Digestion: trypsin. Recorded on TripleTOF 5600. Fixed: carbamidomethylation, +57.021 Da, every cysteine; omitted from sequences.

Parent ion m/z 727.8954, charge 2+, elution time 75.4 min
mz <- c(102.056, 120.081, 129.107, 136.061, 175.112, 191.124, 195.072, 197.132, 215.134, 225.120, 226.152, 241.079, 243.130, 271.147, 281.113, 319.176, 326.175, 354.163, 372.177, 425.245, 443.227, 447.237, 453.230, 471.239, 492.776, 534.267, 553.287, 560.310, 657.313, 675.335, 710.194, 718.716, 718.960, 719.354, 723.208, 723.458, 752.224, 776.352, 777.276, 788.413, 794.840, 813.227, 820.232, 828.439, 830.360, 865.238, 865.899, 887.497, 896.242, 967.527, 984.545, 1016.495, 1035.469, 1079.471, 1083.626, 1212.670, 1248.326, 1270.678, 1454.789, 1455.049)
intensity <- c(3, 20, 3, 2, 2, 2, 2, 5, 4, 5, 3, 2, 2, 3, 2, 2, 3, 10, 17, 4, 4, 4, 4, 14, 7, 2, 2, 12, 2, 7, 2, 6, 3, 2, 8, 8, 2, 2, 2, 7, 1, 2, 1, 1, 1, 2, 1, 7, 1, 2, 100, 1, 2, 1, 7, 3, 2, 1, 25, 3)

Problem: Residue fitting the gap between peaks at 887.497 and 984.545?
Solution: Between the peaks lies a gap of 97.048, matching proline (P), for which the residue mass is 97.053.

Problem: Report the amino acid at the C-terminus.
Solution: Arginine (R)

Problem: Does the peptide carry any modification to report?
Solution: None to report.

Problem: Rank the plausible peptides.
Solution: {"ELEVPVIDLQGSR": "secure"}

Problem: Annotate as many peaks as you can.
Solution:
y3 +GSR	319.176
y4 +Q	447.237
y5 +L	560.310
y6 +D	675.335
y7 +I	788.413
y8 +V	887.497
y9 +P	984.545
y9++	492.776
y10 +V	1083.626
y11 +E	1212.670
b2 +EL	243.130
b3 +E	372.177
b4 +V	471.239
y9-NH3	967.527
b2-H2O	225.120
b3-H2O	354.163
b4-H2O	453.230
a1	102.056
prec	1454.789